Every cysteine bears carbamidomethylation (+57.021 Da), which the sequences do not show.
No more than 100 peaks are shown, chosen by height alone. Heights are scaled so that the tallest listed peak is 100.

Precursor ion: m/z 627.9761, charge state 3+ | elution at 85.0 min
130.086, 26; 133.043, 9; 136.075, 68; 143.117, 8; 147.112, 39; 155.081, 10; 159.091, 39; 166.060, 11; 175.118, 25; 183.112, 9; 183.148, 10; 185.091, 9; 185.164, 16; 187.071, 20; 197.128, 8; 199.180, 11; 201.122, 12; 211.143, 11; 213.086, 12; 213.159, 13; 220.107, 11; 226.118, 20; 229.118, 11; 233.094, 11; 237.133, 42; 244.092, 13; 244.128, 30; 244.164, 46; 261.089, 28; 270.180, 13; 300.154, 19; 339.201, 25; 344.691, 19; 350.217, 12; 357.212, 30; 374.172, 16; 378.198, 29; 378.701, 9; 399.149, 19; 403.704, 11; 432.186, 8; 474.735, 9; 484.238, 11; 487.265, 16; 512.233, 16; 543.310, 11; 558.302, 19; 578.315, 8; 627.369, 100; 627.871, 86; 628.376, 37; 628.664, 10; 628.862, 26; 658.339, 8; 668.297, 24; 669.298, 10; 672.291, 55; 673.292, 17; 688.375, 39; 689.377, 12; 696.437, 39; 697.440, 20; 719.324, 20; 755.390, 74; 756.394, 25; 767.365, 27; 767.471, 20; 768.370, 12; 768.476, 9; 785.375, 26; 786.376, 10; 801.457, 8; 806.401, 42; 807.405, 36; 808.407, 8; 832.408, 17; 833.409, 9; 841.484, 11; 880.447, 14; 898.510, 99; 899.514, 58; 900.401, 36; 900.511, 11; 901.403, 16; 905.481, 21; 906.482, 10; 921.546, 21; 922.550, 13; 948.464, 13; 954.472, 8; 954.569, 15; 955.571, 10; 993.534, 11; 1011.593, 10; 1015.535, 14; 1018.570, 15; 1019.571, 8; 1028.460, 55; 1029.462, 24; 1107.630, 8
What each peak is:
* 130.09 = y1-NH3
* 147.11 = y1
* 244.16 = y2
* 300.15 = internal-GEL
* 378.20 = y7++
* 378.70 = y7++ isotope
* 399.15 = internal-PDGE
* 512.23 = internal-PDGEL
* 543.31 = y5
* 658.34 = y6
* 672.29 = b6
* 673.29 = b6 isotope
* 755.39 = y7
* 756.39 = y7 isotope
* 767.37 = b7-H2O
* 768.37 = b7-H2O isotope
* 785.38 = b7
* 786.38 = b7 isotope
* 900.40 = b8
* 901.40 = b8 isotope
* 1028.46 = b9
* 1029.46 = b9 isotope
Candidates, best first:
1. RGIDDDLDQVPDGELPK (confidence 99%)
Formula: C79H128N22O31 | Theoretical neutral mass: 1880.9116 Da | Precursor error: -2.7 ppm | Share of listed intensity explained: 27% | Taxon: Sparus aurata | Precursor neutral mass: 1880.906 Da
Another precursor seems to contribute: MELLVYSQDR, 2+, precursor 627.31. Ions: y1 175.12, b2 261.09, b3 374.17, y5 668.30, y7 880.45, y8 993.53

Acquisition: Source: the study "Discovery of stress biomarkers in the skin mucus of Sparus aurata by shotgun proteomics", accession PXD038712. organism=Sparus aurata. Recorded for this sample: material: skin mucus; treatment: hypoxia. Protein digestion was performed with trypsin. Instrument used: Q Exactive.